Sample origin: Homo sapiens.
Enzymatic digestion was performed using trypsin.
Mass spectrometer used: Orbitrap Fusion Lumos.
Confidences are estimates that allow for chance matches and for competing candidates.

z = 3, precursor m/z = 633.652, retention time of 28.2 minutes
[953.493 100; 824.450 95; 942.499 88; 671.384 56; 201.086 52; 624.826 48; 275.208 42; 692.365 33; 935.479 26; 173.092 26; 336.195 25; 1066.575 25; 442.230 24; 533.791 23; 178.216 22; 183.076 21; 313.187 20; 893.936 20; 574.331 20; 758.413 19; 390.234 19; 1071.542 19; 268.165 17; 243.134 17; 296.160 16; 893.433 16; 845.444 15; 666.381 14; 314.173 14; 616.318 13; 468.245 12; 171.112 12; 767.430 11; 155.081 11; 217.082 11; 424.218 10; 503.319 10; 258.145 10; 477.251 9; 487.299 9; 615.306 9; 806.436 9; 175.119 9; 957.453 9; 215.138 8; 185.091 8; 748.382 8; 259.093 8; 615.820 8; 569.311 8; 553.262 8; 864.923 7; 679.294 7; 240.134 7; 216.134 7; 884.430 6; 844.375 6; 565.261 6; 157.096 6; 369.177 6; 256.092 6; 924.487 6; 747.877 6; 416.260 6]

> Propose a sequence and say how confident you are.
LGSEEPSKEPSSPSAQLR
Probability: 99%

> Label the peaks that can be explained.
y1 (175.119), y3 (416.260), y4 (487.299), y5 (574.331), y6 (671.384), y6^2 (336.195), y7 (758.413), y8 (845.444), y9 (942.499), y10 (1071.542), y13^2 (692.365), y16^2 (864.923), y17^2 (893.433), b2 (171.112), b3 (258.145), b9 (957.453), y9-18 (924.487), y14-18^2 (747.877), y17-18^2 (884.430), b3-18 (240.134), b4-18 (369.177), internal PSK (313.187), internal EPSK (442.230), y14-18^2 13C (748.382), y17^2 13C (893.936)

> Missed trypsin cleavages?
1: after K8.

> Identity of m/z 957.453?
m/z 957.453 is identified as b9, representing the first 9 residues (LGSEEPSKE), charge 1+.

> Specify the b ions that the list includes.
b2, b3 and b9.

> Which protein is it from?
Rab effector MyRIP (MYRIP, Q8NFW9), residues 532 to 549.